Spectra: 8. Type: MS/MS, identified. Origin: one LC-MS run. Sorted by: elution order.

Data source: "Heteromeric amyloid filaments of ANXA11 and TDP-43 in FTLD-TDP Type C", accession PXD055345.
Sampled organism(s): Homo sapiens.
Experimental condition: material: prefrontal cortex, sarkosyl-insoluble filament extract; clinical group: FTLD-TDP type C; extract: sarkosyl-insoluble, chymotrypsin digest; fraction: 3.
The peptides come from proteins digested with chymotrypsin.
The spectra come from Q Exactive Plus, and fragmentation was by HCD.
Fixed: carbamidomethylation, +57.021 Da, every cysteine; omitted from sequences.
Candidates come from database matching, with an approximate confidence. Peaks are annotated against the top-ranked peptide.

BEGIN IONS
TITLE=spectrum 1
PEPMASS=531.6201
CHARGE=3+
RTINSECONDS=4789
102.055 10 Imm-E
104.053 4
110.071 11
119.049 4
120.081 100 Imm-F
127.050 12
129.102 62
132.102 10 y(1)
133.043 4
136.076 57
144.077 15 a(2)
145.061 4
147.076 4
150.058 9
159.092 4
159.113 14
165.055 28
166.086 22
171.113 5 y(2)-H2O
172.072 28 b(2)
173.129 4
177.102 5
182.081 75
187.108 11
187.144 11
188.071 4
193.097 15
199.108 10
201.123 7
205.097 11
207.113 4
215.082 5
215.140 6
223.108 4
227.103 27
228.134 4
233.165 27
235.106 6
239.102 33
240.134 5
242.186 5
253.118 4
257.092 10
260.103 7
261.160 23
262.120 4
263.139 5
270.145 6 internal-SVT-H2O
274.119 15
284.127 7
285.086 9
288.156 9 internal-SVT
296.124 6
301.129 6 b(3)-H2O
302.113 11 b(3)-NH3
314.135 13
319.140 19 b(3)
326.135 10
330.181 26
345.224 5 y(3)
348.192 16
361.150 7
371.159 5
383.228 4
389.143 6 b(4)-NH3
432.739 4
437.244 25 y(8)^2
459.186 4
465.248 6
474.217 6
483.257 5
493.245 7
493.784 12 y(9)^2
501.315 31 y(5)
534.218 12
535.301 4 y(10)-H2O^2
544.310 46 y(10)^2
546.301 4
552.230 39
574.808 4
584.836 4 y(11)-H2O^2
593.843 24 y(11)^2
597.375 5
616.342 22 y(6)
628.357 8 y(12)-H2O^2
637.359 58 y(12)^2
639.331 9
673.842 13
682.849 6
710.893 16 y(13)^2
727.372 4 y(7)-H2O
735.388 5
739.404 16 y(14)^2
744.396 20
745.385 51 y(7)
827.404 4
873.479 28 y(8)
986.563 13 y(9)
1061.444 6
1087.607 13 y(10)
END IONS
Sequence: NGFSVTLKEDGVRGL with an M+1 precursor
Reliability: 99%
Theoretical neutral mass: 1590.8366 Da | Explained intensity: 42% | Bonds covered: 12 of 14 | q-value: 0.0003 | Source protein: Solute carrier family 25 member 3 (SLC25A3, Q00325)

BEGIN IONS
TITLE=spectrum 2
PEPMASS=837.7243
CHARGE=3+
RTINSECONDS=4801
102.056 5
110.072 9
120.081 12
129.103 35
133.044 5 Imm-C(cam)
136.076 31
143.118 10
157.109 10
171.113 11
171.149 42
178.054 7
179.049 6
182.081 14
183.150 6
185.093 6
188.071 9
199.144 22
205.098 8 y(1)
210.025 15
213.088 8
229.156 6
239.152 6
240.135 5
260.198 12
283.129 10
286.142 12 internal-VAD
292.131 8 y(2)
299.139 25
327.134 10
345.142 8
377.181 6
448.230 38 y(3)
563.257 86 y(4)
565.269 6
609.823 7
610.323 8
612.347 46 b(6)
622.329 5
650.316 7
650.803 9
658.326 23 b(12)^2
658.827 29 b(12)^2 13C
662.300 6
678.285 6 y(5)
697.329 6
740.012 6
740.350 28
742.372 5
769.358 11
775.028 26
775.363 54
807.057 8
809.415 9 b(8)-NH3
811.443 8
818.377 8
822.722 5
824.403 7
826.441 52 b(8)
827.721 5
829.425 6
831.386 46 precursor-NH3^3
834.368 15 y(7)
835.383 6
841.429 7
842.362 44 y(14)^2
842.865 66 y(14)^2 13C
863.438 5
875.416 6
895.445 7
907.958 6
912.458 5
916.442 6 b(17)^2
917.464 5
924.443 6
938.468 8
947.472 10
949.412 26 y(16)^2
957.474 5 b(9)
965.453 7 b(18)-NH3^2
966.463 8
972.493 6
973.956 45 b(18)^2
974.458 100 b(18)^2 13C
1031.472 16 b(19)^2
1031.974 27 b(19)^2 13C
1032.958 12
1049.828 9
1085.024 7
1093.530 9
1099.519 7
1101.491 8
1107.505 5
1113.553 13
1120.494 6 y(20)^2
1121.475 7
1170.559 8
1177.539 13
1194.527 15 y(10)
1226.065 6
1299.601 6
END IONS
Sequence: RIGVADVDMSRDSCIGVDDRSW with an M+2 precursor
Reliability: 99%
Theoretical neutral mass: 2508.1486 Da | Explained intensity: 49% | Bonds covered: 11 of 21 | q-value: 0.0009 | Source protein: SPRY domain-containing protein 4 (SPRYD4, Q8WW59)

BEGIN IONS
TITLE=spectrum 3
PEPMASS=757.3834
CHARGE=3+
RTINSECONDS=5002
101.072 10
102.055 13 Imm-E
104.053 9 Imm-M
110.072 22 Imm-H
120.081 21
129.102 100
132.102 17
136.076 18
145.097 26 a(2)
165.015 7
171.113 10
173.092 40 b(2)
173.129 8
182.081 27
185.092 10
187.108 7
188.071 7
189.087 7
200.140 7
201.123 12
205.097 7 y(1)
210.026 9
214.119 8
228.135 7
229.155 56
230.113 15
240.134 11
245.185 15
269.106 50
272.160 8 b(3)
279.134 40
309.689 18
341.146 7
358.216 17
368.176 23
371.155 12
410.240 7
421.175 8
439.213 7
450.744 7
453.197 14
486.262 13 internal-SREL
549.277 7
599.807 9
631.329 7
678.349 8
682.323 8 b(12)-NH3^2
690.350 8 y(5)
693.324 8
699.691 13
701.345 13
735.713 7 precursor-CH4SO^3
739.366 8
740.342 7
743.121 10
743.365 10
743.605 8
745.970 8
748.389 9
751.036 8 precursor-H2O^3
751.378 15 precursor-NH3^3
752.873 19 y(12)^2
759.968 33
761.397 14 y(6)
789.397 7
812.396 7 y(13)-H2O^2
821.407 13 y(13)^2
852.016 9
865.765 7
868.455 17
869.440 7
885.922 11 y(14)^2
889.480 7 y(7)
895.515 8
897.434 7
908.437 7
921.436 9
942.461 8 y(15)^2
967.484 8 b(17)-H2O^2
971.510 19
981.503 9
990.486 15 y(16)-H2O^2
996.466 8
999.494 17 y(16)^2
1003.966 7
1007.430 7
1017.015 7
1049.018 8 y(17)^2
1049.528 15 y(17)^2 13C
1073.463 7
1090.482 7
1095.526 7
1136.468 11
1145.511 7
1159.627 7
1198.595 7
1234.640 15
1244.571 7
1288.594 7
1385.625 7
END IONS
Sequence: TAVNLEHPEM(ox)LEKASRELW with an M+1 precursor
Reliability: 98%
Theoretical neutral mass: 2268.1209 Da | Explained intensity: 25% | Bonds covered: 10 of 18 | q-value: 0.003 | Source protein: Glutathione S-transferase kappa 1 (GSTK1, Q9Y2Q3)

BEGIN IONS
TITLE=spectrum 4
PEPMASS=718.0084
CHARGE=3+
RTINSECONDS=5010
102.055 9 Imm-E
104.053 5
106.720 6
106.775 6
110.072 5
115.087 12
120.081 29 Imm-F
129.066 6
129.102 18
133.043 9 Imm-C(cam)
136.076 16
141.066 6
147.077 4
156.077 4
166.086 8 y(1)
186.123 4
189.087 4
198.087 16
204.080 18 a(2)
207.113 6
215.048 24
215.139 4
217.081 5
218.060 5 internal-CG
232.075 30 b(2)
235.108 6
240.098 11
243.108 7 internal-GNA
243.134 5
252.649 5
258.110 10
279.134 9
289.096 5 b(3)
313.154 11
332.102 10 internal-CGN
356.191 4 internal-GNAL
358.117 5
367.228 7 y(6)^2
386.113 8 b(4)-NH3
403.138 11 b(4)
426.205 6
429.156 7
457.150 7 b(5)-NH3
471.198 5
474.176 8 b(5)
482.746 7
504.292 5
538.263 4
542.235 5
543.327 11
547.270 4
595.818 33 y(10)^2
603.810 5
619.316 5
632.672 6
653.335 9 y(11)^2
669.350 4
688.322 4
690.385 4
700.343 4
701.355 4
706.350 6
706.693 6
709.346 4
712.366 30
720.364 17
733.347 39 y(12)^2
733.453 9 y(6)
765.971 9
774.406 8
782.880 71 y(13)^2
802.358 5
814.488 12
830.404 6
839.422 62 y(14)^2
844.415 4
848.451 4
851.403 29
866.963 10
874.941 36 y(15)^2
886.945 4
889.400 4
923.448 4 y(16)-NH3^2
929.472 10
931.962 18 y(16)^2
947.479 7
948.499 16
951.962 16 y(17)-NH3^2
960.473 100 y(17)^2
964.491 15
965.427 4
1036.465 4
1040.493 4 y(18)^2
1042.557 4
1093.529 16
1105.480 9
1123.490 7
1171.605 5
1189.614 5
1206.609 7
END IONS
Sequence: ACGNALVCDNVEDARRIAF with an M+1 precursor
Reliability: 99%
Theoretical neutral mass: 2149.9997 Da | Explained intensity: 50% | Bonds covered: 11 of 18 | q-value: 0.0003 | Source protein: Structural maintenance of chromosomes protein 1A (SMC1A, Q14683)

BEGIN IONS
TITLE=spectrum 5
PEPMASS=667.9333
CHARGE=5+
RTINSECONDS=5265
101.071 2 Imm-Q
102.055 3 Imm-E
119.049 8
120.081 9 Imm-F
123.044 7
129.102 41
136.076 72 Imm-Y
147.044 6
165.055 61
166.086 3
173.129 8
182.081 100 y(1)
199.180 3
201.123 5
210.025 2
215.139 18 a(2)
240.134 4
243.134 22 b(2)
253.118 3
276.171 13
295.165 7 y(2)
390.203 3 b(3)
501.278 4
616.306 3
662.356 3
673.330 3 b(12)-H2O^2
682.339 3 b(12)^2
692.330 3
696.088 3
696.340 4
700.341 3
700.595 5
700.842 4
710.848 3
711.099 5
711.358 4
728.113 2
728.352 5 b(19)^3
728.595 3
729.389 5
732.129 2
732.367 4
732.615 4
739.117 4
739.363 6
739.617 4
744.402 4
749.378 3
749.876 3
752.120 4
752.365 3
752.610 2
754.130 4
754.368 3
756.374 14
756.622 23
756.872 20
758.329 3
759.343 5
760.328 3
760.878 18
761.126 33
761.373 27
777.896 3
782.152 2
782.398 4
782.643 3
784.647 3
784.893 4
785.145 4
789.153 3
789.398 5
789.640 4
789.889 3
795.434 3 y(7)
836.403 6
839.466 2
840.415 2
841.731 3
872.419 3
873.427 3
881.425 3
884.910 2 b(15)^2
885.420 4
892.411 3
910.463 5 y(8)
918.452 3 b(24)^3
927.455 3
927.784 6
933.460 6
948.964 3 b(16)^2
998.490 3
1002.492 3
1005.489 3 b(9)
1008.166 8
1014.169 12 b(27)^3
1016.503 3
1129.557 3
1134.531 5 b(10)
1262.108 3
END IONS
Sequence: IEFKTEADAEKTFEEKQGTEIDGRSISLY with an M+1 precursor
Reliability: 90%
Theoretical neutral mass: 3333.6252 Da | Explained intensity: 35% | Bonds covered: 13 of 28 | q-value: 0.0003 | Source protein: Nucleolin (NCL, P19338)

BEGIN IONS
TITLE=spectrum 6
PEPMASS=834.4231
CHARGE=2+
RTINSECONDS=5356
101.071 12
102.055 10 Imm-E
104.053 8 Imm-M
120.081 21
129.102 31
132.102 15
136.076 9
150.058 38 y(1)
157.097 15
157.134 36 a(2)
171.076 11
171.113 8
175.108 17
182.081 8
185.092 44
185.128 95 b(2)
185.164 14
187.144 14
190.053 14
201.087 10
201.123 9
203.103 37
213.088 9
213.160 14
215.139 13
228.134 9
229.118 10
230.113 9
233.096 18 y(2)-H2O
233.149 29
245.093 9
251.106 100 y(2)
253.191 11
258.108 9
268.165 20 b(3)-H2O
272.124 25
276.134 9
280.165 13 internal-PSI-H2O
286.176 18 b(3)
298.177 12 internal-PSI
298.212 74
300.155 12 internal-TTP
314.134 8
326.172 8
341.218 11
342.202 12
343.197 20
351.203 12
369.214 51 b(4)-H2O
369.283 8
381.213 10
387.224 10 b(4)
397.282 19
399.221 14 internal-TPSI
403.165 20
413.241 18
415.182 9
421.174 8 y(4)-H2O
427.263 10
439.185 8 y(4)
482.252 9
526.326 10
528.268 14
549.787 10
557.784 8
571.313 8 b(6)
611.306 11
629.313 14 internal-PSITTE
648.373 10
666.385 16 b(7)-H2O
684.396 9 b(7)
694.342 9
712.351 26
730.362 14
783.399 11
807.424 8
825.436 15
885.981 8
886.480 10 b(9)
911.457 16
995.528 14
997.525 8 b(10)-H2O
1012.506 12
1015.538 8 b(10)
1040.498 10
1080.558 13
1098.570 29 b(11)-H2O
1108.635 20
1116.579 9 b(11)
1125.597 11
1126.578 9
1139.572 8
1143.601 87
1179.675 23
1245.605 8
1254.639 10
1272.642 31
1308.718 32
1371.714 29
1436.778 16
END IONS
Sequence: IATTPSITTETISTTM
Reliability: 99%
Theoretical neutral mass: 1666.8335 Da | Explained intensity: 33% | Bonds covered: 11 of 15 | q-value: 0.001 | Source protein: Band 4.1-like protein 1 (EPB41L1, Q9H4G0)

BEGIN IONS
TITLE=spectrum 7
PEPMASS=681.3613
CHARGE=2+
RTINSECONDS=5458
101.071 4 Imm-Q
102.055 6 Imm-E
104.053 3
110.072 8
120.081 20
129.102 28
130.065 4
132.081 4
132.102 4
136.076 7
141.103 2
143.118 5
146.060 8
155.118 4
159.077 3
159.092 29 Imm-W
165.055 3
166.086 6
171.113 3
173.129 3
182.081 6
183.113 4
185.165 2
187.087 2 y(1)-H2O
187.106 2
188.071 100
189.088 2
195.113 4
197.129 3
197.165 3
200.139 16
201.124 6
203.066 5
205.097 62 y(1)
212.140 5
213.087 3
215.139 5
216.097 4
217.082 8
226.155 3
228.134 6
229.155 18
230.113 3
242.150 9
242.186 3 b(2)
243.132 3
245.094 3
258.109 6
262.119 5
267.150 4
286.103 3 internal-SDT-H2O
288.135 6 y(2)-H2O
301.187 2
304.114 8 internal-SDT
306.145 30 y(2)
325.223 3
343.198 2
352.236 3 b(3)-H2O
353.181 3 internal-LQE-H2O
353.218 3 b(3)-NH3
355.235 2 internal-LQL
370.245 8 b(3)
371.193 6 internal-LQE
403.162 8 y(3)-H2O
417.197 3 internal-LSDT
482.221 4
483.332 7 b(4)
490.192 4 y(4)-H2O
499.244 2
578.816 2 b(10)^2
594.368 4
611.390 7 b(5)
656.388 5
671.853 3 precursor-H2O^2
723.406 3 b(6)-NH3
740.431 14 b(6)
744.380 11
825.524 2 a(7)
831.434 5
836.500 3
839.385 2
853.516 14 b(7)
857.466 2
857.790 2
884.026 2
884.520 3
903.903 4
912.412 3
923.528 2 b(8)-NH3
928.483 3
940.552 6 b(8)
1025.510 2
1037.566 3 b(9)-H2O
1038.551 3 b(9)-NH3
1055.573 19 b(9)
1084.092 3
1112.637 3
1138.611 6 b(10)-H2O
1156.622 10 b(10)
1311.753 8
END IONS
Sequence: KLQLQELSDTW with an M+1 precursor
Reliability: 99%
Theoretical neutral mass: 1359.7034 Da | Explained intensity: 41% | Bonds covered: 9 of 10 | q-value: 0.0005 | Source protein: EVI5-like protein (EVI5L, Q96CN4)

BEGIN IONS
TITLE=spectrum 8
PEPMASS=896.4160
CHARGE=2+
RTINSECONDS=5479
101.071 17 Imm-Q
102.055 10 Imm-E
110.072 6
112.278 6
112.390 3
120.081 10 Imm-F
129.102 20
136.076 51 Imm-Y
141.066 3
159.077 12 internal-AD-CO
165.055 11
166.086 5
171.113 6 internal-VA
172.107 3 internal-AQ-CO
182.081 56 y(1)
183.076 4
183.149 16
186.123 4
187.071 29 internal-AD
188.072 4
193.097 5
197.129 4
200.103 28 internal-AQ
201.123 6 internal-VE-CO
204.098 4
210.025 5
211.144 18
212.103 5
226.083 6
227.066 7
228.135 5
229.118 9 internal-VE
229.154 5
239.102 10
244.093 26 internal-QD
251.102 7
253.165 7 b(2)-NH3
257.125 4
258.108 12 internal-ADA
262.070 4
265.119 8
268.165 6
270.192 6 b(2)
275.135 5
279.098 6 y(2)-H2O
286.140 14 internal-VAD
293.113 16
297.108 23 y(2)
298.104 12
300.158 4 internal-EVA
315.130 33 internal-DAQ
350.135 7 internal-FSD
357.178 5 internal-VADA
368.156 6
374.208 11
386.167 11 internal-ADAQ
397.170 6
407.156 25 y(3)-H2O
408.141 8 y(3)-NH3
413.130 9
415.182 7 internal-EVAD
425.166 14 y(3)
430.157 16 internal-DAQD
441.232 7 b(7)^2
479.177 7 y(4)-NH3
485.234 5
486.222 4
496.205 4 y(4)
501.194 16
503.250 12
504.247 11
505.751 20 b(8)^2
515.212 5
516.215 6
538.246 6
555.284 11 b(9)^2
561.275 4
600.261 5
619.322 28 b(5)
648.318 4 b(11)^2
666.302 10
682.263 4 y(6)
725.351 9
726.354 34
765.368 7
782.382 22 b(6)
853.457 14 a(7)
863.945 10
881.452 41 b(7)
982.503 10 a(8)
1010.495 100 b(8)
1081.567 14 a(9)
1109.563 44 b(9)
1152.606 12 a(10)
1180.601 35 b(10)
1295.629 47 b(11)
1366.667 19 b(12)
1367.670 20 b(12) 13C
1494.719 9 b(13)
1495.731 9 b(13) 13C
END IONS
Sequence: IRFSDYVEVADAQDY with an M+1 precursor
Reliability: 99%
Theoretical neutral mass: 1789.8159 Da | Explained intensity: 71% | Bonds covered: 11 of 14 | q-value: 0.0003 | Source protein: Phosphatase and actin regulator 1 (PHACTR1, Q9C0D0)